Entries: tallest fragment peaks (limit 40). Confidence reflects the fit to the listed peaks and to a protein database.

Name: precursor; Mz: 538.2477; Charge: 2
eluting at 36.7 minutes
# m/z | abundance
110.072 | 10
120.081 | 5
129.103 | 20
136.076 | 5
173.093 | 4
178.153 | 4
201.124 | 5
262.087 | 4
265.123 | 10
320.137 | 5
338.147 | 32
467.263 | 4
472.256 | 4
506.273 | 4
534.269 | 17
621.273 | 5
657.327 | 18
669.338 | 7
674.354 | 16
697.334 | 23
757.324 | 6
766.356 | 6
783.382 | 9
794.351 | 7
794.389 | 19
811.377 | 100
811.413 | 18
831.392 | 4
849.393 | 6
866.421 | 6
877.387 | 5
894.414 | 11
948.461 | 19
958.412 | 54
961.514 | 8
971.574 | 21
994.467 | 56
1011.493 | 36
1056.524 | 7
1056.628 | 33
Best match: AEHPVYNM(+15.99)V [high]
PTMs: oxidation on M8
Chemical formula: C47H70N12O15S
Theoretical neutral mass: 1074.4804 Da
Precursor mass error: +0.4 ppm
Bond coverage: 5 of 8
Protein match: DNA topoisomerase 2-binding protein 1 (TOPBP1, Q92547)
Protein positions: 97-105
Taxon: Homo sapiens
Neutral mass: 1074.481 Da
Assigned peaks:
ion	m/z
imm(H)	110.072
imm(Y)	136.076
a2	173.093
y2-CH4SO	201.124
internal NM(+15.99)	262.087
y2	265.123
b3-H2O	320.137
b3	338.147
a5	506.273
b5	534.269
internal PVYNM(+15.99)	621.273
a6	669.338
y6-CH4SO	674.354
b6	697.334
a7	783.382
b7-NH3	794.351
b7	811.377
y7-CH4SO	811.413
b8-CH4SO	894.414
b8	958.412

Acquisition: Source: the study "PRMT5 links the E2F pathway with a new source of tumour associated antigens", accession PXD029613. Organism of origin: Homo sapiens. Recorded for this sample: strain: HCT116; material: colon cancer cells. Protease digestion: not performed. Tandem mass spectra were obtained on Orbitrap Fusion Lumos.